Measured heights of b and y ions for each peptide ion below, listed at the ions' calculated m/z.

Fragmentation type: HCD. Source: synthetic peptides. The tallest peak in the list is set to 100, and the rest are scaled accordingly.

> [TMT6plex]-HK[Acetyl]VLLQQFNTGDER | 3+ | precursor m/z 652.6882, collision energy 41
175.119 33 (y1); 269.171 58 (b2²⁺); 304.162 100 (y2); 318.705 60 (b3²⁺); 367.229 39 (b1);
375.247 18 (b4²⁺); 476.210 9 (y4); 537.335 94 (b2); 577.258 10 (y5); 636.403 79 (b3);
691.301 21 (y6); 749.487 41 (b4); 838.369 17 (y7); 862.571 9 (b5); 966.428 9 (y8);
1094.486 5 (y9)

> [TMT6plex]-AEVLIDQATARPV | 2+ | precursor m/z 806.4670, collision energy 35
215.139 64 (y2); 301.207 53 (b1); 371.240 8 (y3); 430.250 100 (b2); 442.277 10 (y4);
529.318 66 (b3); 543.325 7 (y5); 642.402 67 (b4); 699.401 45 (b11²⁺); 742.421 90 (y7);
747.927 3 (b12²⁺); 755.486 32 (b5); 857.448 17 (y8); 870.513 55 (b6); 970.532 14 (y9);
998.572 9 (b7); 1069.609 7 (b8); 1083.616 18 (y10); 1170.657 3 (b9); 1182.684 12 (y11);
1241.694 3 (b10); 1311.727 9 (y12)

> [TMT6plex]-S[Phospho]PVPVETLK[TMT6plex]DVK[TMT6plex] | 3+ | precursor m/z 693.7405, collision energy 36
376.276 43 (y1); 397.169 61 (b1); 474.318 12 (y4²⁺); 475.344 53 (y2); 530.860 9 (y5²⁺);
581.384 21 (y6²⁺); 590.371 16 (y3); 593.290 16 (b3); 645.905 11 (y7²⁺); 695.440 5 (y8²⁺);
743.966 100 (y9²⁺); 793.500 7 (y10²⁺); 802.939 3 (b10²⁺); 842.026 22 (y11²⁺); 947.629 6 (y4);
1132.585 6 (b8); 1161.761 4 (y6); 1290.803 4 (y7); 1486.925 10 (y9)

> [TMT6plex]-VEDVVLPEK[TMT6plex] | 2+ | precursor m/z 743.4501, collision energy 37
329.239 20 (b1); 376.276 32 (y1); 458.281 15 (b2); 505.318 4 (y2); 573.308 89 (b3);
602.371 100 (y3); 672.377 49 (b4); 715.455 29 (y4); 771.445 59 (b5); 814.524 10 (y5);
884.529 33 (b6); 913.592 10 (y6); 1028.619 4 (y7); 1110.624 2 (b8); 1157.661 5 (y8)

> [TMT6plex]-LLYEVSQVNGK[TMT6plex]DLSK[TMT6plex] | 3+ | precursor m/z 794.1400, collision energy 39
343.254 49 (b1); 376.276 12 (y1); 456.338 35 (b2); 463.308 12 (y2); 524.842 3 (y5²⁺);
553.353 100 (y6²⁺); 576.392 24 (y3); 610.374 4 (y7²⁺); 619.402 18 (b3); 659.908 1 (y8²⁺);
691.419 8 (y4); 748.444 37 (b4); 767.454 2 (y10²⁺); 816.988 1 (y11²⁺); 847.513 13 (b5);
903.014 2 (b12²⁺); 934.545 7 (b6); 963.041 2 (y13²⁺); 1019.583 1 (y14²⁺); 1062.603 9 (b7);
1105.698 7 (y6); 1161.672 5 (b8); 1219.741 2 (y7)

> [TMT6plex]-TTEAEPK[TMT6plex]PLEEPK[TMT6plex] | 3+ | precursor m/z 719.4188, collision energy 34
331.218 16 (b1); 376.276 9 (y1); 432.266 5 (b2); 471.279 4 (y6²⁺); 473.328 73 (y2);
561.308 18 (b3); 602.371 17 (y3); 608.353 100 (b7²⁺); 632.345 14 (b4); 649.908 4 (y7²⁺);
698.434 94 (y8²⁺); 731.414 16 (y4); 761.388 65 (b5); 762.956 5 (y9²⁺); 777.943 26 (b10²⁺);
798.474 14 (y10²⁺); 842.464 38 (b11²⁺); 844.498 6 (y5); 858.441 3 (b6); 862.995 3 (y11²⁺);
913.519 13 (y12²⁺); 941.551 56 (y6); 1215.698 5 (b7); 1395.861 3 (y8)

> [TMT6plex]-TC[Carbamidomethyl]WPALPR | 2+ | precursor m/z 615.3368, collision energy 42
175.119 49 (y1); 272.172 60 (y2); 331.218 34 (b1); 385.256 9 (y3); 456.293 5 (y4);
491.249 77 (b2); 553.346 52 (y5); 677.328 100 (b3); 739.425 18 (y6); 774.381 10 (b4);
845.418 79 (b5); 899.456 23 (y7); 958.502 14 (b6)

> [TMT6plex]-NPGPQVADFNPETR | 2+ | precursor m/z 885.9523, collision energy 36
175.119 13 (y1); 276.167 26 (y2); 344.213 89 (b1); 441.266 6 (b2); 498.287 17 (b3);
502.262 19 (y4); 616.305 8 (y5); 637.312 7 (y11²⁺); 714.349 16 (y13²⁺); 723.399 13 (b5);
763.373 86 (y6); 822.467 9 (b6); 878.400 16 (y7); 893.504 5 (b7); 949.437 36 (y8);
1008.531 24 (b8); 1048.506 19 (y9); 1155.600 4 (b9); 1176.564 5 (y10); 1269.642 12 (b10);
1273.617 29 (y11); 1330.639 21 (y12); 1427.691 100 (y13); 1495.738 2 (b12); 1596.786 4 (b13)

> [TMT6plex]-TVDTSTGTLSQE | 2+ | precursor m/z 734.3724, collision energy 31
363.151 25 (y3); 545.313 35 (b3); 646.361 26 (b4); 733.393 30 (b5); 834.441 48 (b6);
891.462 36 (b7); 992.510 100 (b8); 1105.594 23 (b9); 1192.626 24 (b10)

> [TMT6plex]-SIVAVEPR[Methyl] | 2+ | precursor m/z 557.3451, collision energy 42
189.135 25 (y1); 286.187 100 (y2); 317.202 23 (b1); 430.286 22 (b2); 514.298 1 (y4);
529.355 27 (b3); 585.336 4 (y5); 600.392 45 (b4); 684.404 4 (y6); 699.460 16 (b5);
797.488 2 (y7); 828.503 11 (b6)